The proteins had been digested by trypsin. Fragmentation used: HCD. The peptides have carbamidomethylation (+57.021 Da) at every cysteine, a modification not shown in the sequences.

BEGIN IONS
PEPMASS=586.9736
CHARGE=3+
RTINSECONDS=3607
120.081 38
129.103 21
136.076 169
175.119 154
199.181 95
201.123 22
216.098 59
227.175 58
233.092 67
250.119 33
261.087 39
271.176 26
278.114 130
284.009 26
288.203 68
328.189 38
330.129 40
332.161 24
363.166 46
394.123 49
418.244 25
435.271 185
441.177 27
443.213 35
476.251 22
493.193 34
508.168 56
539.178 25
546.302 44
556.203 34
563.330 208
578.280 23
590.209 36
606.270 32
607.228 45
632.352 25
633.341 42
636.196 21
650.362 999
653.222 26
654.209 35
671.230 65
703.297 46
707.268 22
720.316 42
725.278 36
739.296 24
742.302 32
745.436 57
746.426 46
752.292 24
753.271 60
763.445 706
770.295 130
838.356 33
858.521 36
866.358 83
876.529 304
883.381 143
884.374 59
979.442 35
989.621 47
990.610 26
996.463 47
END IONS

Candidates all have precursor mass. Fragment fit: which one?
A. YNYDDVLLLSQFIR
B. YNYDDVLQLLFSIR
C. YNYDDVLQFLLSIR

Answer: A
Matched fragment ions of the b and y series: 15 for A, 10 for B and 10 for C.

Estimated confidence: 0.99
Assignments: 650.362 is y(5) | 763.445 is y(6) | 876.529 is y(7) | 563.330 is y(4) | 435.271 is y(3) | 136.076 is immonium Y | 175.119 is y(1) | 883.381 is b(7) | 278.114 is b(2) | 770.295 is b(6) | 199.181 is int(LL-CO) | 866.358 is b(7)-NH3 | 288.203 is y(2) | 671.230 is b(5) | 753.271 is b(6)-NH3 | 216.098 is int(SQ) | 227.175 is int(LL) | 745.436 is y(6)-H2O | 508.168 is int(NYDD) | 394.123 is int(YDD) | 996.463 is b(8) | 989.621 is y(8) | 363.166 is int(SQF) | 546.302 is y(4)-NH3 | 633.341 is y(5)-NH3 | 330.129 is int(DDV) | 261.087 is b(2)-NH3 | 120.081 is immonium F | 328.189 is int(DVL) | 858.521 is y(7)-H2O | 979.442 is b(8)-NH3 | 443.213 is int(DDVL) | 654.209 is b(5)-NH3 | 556.203 is b(4) | 493.193 is int(YDDV) | 250.119 is a(2) | 742.302 is a(6) | 441.177 is b(3) | 271.176 is y(2)-NH3 | 653.222 is b(5)-H2O | 632.352 is y(5)-H2O | 418.244 is y(3)-NH3 | 539.178 is b(4)-NH3 | 752.292 is b(6)-H2O | 201.123 is int(LS) | 476.251 is int(LSQF)